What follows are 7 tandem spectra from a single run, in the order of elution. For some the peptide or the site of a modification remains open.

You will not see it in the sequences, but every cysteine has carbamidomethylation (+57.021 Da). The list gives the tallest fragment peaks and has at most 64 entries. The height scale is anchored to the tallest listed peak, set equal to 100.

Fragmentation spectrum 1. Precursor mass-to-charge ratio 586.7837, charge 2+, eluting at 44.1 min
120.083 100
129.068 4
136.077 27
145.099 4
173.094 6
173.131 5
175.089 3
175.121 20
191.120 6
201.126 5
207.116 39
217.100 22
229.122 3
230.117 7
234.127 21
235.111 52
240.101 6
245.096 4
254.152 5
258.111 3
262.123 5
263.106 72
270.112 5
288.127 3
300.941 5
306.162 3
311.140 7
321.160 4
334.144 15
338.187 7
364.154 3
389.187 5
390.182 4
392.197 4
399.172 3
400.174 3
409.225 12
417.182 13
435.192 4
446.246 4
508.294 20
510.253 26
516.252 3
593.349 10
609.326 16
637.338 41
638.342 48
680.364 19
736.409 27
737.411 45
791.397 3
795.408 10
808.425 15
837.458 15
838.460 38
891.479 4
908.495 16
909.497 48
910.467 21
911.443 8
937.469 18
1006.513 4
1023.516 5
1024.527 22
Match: not identified

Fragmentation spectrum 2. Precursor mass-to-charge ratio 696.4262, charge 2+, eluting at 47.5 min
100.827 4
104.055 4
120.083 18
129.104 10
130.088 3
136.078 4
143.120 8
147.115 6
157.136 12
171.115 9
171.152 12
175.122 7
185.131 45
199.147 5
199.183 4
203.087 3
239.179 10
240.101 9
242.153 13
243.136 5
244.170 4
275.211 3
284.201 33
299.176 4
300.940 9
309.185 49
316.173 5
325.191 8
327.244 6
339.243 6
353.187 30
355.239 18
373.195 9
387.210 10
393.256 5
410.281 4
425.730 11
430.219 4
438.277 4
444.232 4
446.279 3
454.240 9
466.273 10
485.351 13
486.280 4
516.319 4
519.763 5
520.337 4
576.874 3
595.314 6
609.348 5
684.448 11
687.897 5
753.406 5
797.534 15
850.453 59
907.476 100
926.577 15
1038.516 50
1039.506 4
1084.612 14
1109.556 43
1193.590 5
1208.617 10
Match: [-18.0106]-EQLLELAQPLKK (prob. 75%) / something unlisted (prob. 25%)
Assigned peaks:
129.104,y1-H2O
130.088,y1-NH3
147.115,y1
240.101,b2
275.211,y2
325.191,a3
339.243,int PLK
353.187,b3
355.239,int QLL
438.277,a4
466.273,b4
485.351,y4
520.337,y9²⁺
576.874,y10²⁺
595.314,b5
684.448,y6
797.534,y7
926.577,y8

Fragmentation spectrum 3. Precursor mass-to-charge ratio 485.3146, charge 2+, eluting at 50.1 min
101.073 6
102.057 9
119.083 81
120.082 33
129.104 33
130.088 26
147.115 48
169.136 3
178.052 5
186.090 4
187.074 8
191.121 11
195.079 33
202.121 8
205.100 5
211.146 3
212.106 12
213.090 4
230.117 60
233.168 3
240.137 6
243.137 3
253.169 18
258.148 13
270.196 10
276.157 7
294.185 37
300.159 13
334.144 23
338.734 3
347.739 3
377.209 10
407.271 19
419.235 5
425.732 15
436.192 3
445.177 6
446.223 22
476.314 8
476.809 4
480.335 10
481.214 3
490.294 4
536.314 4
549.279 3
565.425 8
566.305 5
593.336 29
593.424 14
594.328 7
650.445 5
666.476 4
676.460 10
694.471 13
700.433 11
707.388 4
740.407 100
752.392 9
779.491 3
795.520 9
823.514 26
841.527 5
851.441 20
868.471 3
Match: LRPIITEK (prob. 99%)
Assigned peaks:
102.057,immonium E
129.104,y1-H2O
130.088,y1-NH3
147.115,y1
253.169,b2-NH3
258.148,y2-H2O
270.196,b2
276.157,y2
338.734,b6-H2O²⁺
347.739,b6²⁺
377.209,y3
476.314,prec-H2O²⁺
480.335,b4
490.294,y4
565.425,a5
593.424,b5
666.476,a6
676.460,b6-H2O
694.471,b6
700.433,y6
795.520,a7
823.514,b7

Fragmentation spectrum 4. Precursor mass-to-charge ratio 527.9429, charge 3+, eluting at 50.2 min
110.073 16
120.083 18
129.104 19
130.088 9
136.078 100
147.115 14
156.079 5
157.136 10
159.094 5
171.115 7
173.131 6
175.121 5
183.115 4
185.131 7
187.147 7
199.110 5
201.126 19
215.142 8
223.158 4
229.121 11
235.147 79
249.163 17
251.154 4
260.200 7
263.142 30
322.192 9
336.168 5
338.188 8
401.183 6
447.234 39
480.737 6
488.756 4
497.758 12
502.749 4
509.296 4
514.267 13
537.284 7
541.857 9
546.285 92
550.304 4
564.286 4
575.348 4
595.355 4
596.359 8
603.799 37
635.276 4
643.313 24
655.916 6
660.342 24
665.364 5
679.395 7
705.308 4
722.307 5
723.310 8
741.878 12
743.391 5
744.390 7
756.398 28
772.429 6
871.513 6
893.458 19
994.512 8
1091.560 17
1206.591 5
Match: VYIDPTHLELED[-18.0106]R (prob. 60%) / VYIDPTHLELE[-18.0106]DR (prob. 30%)
Assigned peaks under the best match:
110.073,immonium H
136.078,immonium Y
171.115,int PT-CO
175.121,y1
199.110,int PT
201.126,int ID-CO
223.158,int HL-CO
229.121,int ID
235.147,a2
251.154,int HL
263.142,b2
336.168,int PTH
401.183,y3
447.234,y7²⁺
488.756,y8-H2O²⁺
497.758,y8²⁺
514.267,y4
537.284,y9-H2O²⁺
546.285,y9²⁺
603.799,y10²⁺
643.313,y5
660.342,y11²⁺
741.878,y12²⁺
756.398,y6
893.458,y7
994.512,y8
1091.560,y9
1206.591,y10

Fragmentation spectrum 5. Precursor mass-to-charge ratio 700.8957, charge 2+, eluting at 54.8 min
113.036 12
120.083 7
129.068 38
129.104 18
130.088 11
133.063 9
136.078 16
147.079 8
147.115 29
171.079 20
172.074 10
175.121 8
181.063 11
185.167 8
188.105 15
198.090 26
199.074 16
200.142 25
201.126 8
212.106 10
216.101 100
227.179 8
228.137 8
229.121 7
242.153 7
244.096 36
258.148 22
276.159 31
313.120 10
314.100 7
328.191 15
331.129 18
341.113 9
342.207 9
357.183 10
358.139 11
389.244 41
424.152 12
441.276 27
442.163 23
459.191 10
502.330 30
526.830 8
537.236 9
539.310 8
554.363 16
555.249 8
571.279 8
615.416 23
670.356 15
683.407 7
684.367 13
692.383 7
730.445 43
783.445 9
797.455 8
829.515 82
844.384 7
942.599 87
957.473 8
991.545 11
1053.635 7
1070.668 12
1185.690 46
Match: TNN[+0.9840]QIVDIIIEK (prob. 99%)
Assigned peaks:
129.104,y1-H2O
130.088,y1-NH3
147.115,y1
188.105,a2
198.090,b2-H2O
199.074,b2-NH3
201.126,int DI-CO
216.101,b2
227.179,int II
229.121,int DI
242.153,int QI
244.096,int N[+0.9840]Q
258.148,y2-H2O
276.159,y2
313.120,b3-H2O
314.100,b3-NH3
328.191,int IVD
331.129,b3
342.207,int DII
357.183,int N[+0.9840]QI
358.139,int NN[+0.9840]Q
389.244,y3
441.276,int IVDI
442.163,b4-NH3
459.191,b4
502.330,y4
526.830,y9-H2O²⁺
555.249,b5-NH3
615.416,y5
692.383,prec-NH3²⁺
730.445,y6
829.515,y7
942.599,y8
1053.635,y9-NH3
1070.668,y9
1185.690,y10

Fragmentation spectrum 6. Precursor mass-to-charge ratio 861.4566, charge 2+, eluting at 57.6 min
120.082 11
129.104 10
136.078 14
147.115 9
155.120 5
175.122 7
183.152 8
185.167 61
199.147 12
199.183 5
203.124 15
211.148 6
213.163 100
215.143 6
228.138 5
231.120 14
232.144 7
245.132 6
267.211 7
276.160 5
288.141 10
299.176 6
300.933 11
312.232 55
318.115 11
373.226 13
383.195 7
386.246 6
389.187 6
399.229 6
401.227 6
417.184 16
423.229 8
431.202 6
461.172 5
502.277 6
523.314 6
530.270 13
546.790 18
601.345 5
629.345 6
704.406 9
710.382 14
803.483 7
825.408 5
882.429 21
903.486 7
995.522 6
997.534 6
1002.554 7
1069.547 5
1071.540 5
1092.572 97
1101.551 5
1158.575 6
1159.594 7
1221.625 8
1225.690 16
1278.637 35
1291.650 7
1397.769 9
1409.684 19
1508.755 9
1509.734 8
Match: LVVMGEPIGDSSLFEK with an M+1 precursor (prob. 99%)
Assigned peaks:
120.082,immonium F
129.104,y1-H2O
147.115,y1
183.152,int PI-CO
185.167,a2
199.147,int VV
203.124,int VM-CO
211.148,int PI
213.163,b2
231.120,int VM
276.160,y2
288.141,int VMG
312.232,b3
318.115,int MGE
383.195,int PIGD
417.184,int VMGE
423.229,y3
546.790,y10²⁺
601.345,a6
629.345,b6
710.382,y6
825.408,y7
882.429,y8
995.522,y9
1092.572,y10
1221.625,y11
1278.637,y12
1409.684,y13
1508.755,y14

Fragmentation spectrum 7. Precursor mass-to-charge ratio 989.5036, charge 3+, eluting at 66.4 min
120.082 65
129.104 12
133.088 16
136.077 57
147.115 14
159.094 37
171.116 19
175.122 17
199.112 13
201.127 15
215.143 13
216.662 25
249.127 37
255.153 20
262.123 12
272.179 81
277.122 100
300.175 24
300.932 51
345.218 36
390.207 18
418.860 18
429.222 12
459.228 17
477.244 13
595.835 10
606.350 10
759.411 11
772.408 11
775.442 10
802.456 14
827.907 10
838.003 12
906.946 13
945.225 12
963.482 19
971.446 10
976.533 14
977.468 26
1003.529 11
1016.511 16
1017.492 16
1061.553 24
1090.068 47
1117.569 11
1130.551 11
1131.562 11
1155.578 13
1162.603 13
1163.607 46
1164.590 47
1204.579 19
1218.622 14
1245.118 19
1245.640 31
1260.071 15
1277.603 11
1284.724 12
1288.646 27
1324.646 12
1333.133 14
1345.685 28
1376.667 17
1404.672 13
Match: FELSYFGPVIGTHLGEGALGMAWIEDR with an M+1 precursor (prob. 90%)
Assigned peaks:
120.082,immonium F
136.077,immonium Y
159.094,immonium W
171.116,int IG
175.122,y1
201.127,int LS
249.127,a2
272.179,int WI-CO
277.122,b2
300.175,int WI
390.207,b3
429.222,int WIE
459.228,b4-H2O
477.244,b4
772.408,b14-H2O²⁺
827.907,y15²⁺
906.946,y17²⁺
963.482,y18²⁺
977.468,y8
1061.553,y20²⁺
1090.068,y21²⁺
1163.607,y22²⁺
1218.622,y11
1245.118,y23²⁺
1288.646,y24²⁺
1404.672,y13

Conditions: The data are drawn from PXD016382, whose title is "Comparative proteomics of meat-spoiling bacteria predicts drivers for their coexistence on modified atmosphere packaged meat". Sample conditions: material: bacterial cells; medium: meat simulation medium; time: exponential growth phase. The protein sample was treated with trypsin for digestion. The instrument was Q Exactive HF-X, and the fragmentation method was HCD.